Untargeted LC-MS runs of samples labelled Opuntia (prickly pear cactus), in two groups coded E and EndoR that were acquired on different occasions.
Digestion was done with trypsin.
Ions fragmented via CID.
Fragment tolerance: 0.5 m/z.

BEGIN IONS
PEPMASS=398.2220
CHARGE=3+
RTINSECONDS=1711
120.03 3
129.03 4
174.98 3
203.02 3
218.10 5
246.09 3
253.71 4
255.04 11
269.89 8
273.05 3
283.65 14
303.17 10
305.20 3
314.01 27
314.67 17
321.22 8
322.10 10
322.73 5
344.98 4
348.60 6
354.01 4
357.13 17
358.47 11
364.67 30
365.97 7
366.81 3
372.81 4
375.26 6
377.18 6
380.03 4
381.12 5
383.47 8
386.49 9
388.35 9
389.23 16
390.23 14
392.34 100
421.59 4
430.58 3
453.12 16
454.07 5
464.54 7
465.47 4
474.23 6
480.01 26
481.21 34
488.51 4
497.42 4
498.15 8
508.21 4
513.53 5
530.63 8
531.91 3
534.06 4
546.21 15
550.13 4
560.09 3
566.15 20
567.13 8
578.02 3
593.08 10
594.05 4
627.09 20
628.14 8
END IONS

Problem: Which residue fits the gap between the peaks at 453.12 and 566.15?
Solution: For a gap of 113.03, the match is leucine or isoleucine (L/I), with residue mass 113.08.

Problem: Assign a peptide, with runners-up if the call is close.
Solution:
- NKPIIFSM(ox)AR (fairly confident, 85%)

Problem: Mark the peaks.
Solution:
120.03 Imm-F
174.98 y(1)+
246.09 y(2)+
283.65 b(5)++
314.01 y(5)++
322.10 b(3)-H2O+
357.13 b(6)++
392.34 parent-H2O+++
453.12 b(4)+
454.07 b(4)+ isotope
480.01 y(4)+
566.15 b(5)+
567.13 b(5)+ isotope
627.09 y(5)+
628.14 y(5)+ isotope

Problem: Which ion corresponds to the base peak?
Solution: Ion parent-H2O+++ is the peak at m/z 392.34: the whole peptide after loss of water.

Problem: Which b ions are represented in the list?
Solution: b4, b5 and b6.

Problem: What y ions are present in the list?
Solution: y1, y2, y4 and y5.